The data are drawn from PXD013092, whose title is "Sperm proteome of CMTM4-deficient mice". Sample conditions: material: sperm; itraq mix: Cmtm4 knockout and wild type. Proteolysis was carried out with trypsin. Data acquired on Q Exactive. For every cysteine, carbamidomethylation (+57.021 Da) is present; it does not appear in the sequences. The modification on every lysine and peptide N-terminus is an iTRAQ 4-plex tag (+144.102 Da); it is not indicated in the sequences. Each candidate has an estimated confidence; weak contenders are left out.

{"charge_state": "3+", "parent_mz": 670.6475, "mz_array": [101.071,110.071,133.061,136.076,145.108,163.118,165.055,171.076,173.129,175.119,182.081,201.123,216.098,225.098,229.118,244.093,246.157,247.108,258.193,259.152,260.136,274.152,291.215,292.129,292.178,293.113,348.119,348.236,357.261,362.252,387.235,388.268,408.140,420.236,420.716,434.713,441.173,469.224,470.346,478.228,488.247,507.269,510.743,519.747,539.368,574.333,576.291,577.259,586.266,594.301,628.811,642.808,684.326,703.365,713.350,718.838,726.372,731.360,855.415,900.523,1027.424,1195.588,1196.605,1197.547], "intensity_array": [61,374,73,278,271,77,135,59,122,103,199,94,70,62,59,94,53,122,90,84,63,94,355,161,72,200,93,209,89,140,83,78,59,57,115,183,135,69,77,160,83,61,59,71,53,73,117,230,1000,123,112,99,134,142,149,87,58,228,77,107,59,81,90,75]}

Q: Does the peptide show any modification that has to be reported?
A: No modifications to list.

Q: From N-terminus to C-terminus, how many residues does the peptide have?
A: The peptide has 16 residues.

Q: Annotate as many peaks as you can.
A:
182.081	y1 +Y
292.178	b1 +F
420.236	b2 +Q
507.269	b3 +S
594.301	b4 +S
731.360	b5 +H
434.713	b6++ +H
478.228	b7++ +S
586.266	b9++ +TD
642.808	b10++ +I
292.129	y2-H2O
293.113	y2-NH3
408.140	y3-NH3
576.291	b4-H2O
713.350	b5-H2O
469.224	b7-H2O++
519.747	b8-H2O++
577.259	b9-H2O++
684.326	b11-H2O++
703.365	a5
173.129	int SL-CO
201.123	int SL
216.098	int QS
225.098	int SH
229.118	int DI
244.093	int DQ
441.173	int HSTD
101.071	imm Q
110.071	imm H
136.076	imm Y
145.108	whole tag

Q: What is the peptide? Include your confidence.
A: FQSSHHSTDITSLDQY (confident, 99%)

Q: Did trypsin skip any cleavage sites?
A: None present.

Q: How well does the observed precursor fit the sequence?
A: m/z calculated: 670.6489. Resulting error: -2.1 ppm.

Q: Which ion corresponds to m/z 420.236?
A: The peak at m/z 420.236 is the ion b2, which here means the first 2 residues (FQ), charge 1+.

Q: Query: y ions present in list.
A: y1.